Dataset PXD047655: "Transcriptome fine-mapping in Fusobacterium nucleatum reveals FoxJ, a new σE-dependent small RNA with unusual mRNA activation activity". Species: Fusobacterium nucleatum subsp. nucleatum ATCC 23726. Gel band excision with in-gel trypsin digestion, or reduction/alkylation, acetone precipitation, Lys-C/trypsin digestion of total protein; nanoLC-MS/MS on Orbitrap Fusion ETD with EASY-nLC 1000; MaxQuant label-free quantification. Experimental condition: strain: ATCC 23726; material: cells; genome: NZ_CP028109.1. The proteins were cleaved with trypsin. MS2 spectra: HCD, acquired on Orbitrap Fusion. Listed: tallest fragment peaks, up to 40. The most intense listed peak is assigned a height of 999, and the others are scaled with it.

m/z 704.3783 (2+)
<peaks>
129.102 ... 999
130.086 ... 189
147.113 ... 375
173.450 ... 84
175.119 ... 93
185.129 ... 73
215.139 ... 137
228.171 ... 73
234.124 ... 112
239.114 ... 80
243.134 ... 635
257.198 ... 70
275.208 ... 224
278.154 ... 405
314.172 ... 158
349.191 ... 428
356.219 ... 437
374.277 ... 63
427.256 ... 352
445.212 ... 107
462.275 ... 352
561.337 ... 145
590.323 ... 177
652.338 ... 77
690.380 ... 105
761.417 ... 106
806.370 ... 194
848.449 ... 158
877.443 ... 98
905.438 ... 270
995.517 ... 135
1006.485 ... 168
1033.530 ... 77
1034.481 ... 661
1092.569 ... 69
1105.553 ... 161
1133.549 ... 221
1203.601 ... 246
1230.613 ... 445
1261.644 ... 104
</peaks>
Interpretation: LDDRYIEEVKK (near certain)
PTMs: none
Molecular formula: C62H102N16O21
Calculated monoisotopic mass: 1406.7405 Da
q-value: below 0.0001
Neutral mass: 1406.742 Da
Order taken from the database: L1-D2, D3-E7
Matched peaks: 129.10 [y1-18], 130.09 [y1-17], 147.11 [y1], 257.20 [y2-18], 275.21 [y2], 374.28 [y3], 590.32 [y9^2+], 877.44 [a7], 905.44 [b7], 1006.49 [a8], 1034.48 [b8], 1105.55 [a9], 1133.55 [b9], 1261.64 [b10]